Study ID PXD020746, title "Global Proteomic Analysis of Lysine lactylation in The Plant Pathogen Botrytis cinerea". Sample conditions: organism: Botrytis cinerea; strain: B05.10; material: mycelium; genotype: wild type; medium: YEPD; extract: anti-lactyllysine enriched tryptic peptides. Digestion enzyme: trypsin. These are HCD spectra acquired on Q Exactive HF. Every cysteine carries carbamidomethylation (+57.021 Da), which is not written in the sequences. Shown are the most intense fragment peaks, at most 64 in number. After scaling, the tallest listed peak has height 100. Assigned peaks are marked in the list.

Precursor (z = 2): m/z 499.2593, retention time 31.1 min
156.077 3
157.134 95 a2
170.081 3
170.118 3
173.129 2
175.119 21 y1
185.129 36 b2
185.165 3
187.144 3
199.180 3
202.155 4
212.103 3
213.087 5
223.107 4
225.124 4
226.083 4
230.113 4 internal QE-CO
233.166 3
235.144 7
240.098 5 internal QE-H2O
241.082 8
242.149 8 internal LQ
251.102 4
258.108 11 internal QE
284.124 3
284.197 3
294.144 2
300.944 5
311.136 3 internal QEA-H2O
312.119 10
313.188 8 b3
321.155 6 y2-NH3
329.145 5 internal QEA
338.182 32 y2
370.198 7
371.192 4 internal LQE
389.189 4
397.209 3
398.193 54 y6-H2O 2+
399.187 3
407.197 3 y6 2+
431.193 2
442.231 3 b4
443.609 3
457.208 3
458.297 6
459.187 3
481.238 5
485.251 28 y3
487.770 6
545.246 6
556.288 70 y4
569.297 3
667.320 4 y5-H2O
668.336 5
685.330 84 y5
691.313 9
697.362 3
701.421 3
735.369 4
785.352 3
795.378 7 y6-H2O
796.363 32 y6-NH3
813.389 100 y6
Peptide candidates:
- ALQEAFYR | 0.99
Elemental formula: C46H68N12O13
Monoisotopic mass: 996.5029 Da
Share of listed intensity explained: 79%
Bonds covered: 6 of 7
Measured neutral mass: 996.504 Da
Residues the ladder does not order: A1-L2